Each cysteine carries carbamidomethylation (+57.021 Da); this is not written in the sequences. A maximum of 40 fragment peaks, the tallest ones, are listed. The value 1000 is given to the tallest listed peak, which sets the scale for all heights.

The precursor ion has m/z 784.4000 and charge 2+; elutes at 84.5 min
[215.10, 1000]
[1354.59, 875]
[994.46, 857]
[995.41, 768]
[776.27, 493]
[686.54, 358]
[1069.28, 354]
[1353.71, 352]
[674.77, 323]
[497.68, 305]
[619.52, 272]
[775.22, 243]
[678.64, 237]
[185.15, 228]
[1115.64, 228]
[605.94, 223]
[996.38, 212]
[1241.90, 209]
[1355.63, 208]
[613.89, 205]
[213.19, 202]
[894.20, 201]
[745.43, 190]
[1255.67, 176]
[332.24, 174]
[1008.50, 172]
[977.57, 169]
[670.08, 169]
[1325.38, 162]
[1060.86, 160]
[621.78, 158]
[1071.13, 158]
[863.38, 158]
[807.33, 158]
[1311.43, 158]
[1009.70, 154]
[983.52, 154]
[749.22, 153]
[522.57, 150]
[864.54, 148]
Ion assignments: nothing assigned
Call: not identified
Precursor neutral mass: 1566.785 Da

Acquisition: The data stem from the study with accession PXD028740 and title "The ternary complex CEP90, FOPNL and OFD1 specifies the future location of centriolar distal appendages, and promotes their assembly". The biological source of the sample is Homo sapiens. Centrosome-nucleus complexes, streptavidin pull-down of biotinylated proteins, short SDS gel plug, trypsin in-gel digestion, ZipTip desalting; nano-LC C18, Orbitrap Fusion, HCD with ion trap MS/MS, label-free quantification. The sample: strain: HEK293 Flp-In T-REx; material: centrosome-nucleus complexes; extract: streptavidin pull-down (BioID). Digestion enzyme: trypsin. Acquisition details: instrument Orbitrap Fusion, fragmentation CID. Fragment tolerance: 0.5 m/z.